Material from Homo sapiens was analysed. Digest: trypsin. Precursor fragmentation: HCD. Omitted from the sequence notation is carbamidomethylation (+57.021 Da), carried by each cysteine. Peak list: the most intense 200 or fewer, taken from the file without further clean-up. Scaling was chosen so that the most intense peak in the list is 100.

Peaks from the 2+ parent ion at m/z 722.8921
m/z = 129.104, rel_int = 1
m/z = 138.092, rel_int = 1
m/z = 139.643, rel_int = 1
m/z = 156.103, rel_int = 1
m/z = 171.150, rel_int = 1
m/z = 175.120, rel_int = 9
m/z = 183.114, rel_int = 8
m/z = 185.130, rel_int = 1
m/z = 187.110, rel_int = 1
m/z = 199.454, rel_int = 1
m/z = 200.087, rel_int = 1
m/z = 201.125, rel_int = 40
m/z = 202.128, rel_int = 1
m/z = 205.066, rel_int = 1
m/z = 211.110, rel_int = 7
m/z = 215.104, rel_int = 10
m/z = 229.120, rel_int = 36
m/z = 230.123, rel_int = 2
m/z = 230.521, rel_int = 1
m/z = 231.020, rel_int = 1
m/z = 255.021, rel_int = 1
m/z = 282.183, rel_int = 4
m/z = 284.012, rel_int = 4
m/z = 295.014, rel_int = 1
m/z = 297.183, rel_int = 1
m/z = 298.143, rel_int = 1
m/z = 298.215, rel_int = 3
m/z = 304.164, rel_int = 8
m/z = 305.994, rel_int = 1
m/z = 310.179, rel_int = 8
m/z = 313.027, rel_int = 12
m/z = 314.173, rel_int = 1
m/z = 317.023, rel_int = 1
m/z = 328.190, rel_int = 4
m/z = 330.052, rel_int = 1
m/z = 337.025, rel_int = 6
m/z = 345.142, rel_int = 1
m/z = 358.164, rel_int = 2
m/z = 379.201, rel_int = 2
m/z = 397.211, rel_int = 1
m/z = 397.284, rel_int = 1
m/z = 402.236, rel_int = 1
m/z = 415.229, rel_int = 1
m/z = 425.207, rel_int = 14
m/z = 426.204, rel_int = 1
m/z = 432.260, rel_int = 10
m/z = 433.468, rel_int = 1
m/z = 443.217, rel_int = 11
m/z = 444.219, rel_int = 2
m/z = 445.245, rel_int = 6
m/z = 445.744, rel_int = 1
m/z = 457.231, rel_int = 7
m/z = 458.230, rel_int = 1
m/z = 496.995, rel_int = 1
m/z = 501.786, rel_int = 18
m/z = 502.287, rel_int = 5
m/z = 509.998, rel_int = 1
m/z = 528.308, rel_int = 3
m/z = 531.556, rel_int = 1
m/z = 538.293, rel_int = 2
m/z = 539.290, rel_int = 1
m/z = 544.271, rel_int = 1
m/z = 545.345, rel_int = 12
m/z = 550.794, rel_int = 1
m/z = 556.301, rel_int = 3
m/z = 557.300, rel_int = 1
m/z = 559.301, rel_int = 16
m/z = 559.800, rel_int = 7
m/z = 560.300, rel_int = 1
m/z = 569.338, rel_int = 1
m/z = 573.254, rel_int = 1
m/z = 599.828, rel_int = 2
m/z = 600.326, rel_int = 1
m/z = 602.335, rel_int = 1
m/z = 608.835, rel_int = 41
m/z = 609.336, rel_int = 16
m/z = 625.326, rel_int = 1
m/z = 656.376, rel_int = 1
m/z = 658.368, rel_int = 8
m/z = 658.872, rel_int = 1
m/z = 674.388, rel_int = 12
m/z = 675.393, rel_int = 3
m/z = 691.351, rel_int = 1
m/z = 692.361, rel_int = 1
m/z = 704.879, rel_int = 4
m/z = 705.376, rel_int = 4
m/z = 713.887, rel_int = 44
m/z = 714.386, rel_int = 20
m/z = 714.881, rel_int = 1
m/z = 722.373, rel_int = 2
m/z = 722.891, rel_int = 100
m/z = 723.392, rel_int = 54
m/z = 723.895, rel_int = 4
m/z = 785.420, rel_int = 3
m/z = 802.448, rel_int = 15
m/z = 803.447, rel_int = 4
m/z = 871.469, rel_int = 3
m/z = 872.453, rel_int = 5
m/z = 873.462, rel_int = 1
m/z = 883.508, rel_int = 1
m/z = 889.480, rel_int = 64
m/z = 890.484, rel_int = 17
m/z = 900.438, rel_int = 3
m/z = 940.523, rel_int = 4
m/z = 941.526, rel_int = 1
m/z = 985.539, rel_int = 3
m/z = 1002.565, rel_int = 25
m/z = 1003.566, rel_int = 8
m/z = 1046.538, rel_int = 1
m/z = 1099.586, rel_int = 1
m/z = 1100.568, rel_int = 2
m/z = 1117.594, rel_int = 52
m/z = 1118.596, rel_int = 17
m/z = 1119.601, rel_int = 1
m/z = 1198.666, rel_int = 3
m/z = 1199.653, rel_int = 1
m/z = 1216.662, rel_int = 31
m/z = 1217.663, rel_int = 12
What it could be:
1) EVVDLSQELKER 99%
Chemical formula: C61H105N17O23
Monoisotopic mass: 1443.7569 Da
Mass error: +8.8 ppm
Bonds covered: 11 of 11
Protein match: Sterile alpha motif domain-containing protein 15 (SAMD15, Q9P1V8)
Species: Homo sapiens
Neutral mass: 1443.770 Da
Order taken from the database: none
Annotated peaks: 175.120 -> y1, 304.164 -> y2, 432.260 -> y3, 545.345 -> y4, 674.388 -> y5, 802.448 -> y6, 889.480 -> y7, 445.245 -> y7^2, 1002.565 -> y8, 501.786 -> y8^2, 1117.594 -> y9, 559.301 -> y9^2, 1216.662 -> y10, 608.835 -> y10^2, 658.368 -> y11^2, 229.120 -> b2, 328.190 -> b3, 443.217 -> b4, 556.301 -> b5, 900.438 -> b8, 415.229 -> y3-NH3, 656.376 -> y5-H2O, 785.420 -> y6-NH3, 871.469 -> y7-H2O, 872.453 -> y7-NH3, 985.539 -> y8-NH3, 1099.586 -> y9-H2O, 1100.568 -> y9-NH3, 599.828 -> y10-H2O^2, 211.110 -> b2-H2O, 310.179 -> b3-H2O, 425.207 -> b4-H2O, 538.293 -> b5-H2O, 625.326 -> b6-H2O, 201.125 -> a2, 528.308 -> a5, 713.887 -> p-H2O^2, 722.891 -> p^2, 187.110 -> int VD-CO, 215.104 -> int VD, 314.173 -> int VVD, 345.142 -> int SQE, 458.230 -> int LSQE, 202.128 -> a2 M+1, 230.123 -> b2 M+1, 444.219 -> b4 M+1, 445.744 -> y7^2 M+1, 502.287 -> y8^2 M+1, 557.300 -> b5 M+1, 559.800 -> y9^2 M+1, 560.300 -> y9^2 M+2, 600.326 -> y10-H2O^2 M+1, 609.336 -> y10^2 M+1, 658.872 -> y11^2 M+1, 675.393 -> y5 M+1, 714.386 -> p-H2O^2 M+1, 723.392 -> p^2 M+1, 723.895 -> p^2 M+2, 803.447 -> y6 M+1, 873.462 -> y7-NH3 M+1, 890.484 -> y7 M+1, 1003.566 -> y8 M+1, 1118.596 -> y9 M+1, 1119.601 -> y9 M+2, 1217.663 -> y10 M+1